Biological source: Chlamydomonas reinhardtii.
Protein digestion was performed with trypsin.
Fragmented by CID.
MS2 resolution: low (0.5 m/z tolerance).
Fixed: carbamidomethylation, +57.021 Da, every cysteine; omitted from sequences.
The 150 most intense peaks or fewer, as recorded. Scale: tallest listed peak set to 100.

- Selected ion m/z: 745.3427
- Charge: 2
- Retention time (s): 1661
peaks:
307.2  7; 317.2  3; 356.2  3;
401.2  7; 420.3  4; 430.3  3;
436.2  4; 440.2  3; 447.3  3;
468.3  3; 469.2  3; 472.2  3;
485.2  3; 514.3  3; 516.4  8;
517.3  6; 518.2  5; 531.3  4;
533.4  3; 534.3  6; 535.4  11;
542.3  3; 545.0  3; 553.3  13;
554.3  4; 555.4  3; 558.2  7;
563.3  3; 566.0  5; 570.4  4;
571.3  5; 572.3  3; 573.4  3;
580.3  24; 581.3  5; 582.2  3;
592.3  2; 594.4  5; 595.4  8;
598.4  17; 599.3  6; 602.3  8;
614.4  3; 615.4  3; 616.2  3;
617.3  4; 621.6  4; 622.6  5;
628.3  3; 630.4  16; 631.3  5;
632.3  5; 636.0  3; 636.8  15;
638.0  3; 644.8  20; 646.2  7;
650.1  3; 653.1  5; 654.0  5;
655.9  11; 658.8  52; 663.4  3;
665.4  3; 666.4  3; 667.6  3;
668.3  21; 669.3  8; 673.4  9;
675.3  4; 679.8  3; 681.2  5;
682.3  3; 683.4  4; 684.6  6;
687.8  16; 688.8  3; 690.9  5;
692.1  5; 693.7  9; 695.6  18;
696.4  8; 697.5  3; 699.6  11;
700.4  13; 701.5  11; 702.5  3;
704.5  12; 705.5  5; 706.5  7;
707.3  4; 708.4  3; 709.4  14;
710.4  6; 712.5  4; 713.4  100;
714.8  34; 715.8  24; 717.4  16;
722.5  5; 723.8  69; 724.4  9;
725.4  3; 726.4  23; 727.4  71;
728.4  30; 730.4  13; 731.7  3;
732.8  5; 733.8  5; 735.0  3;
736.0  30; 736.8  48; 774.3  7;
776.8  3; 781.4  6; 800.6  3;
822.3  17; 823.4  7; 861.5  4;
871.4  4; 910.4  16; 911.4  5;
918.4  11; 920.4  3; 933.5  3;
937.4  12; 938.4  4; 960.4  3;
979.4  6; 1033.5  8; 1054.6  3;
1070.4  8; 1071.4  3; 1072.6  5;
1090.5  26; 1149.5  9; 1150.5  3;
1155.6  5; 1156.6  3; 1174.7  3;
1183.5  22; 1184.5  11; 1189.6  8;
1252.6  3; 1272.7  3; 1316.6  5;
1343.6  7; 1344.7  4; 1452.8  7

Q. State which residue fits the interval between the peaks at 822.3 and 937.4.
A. The separation is 115.1, consistent with aspartate (D) at residue mass 115.0.

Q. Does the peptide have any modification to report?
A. No, nothing to report.

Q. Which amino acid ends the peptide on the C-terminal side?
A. K, that is, lysine.

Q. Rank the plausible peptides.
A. SPRPDDIECLCK
Certainty: 99%

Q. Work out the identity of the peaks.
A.
y2 307.2
y4 580.3
y5 709.4
y6 822.3
y7 937.4
y9 1149.5
b5 553.3
b6 668.3
b7 781.4
b8 910.4
b9 1070.4
b10 1183.5
b11 1343.6
y7-NH3 920.4
prec-H2O^2 736.8
b5 isotope 554.3
y4 isotope 581.3
b6 isotope 669.3
y5 isotope 710.4
y6 isotope 823.4
b8 isotope 911.4
y7 isotope 938.4
b9 isotope 1071.4
y9 isotope 1150.5
b10 isotope 1184.5
b11 isotope 1344.7

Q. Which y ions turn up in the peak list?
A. y2, y4, y5, y6, y7 and y9.

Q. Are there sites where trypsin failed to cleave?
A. No missed cleavages.

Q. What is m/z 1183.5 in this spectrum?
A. The peak at m/z 1183.5 belongs to b10, i.e. the first 10 residues (SPRPDDIECL), charge 1+.

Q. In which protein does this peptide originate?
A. MI domain-containing protein (CHLRE_17g696250v5, A0A2K3CNL9), residues 1328 to 1339.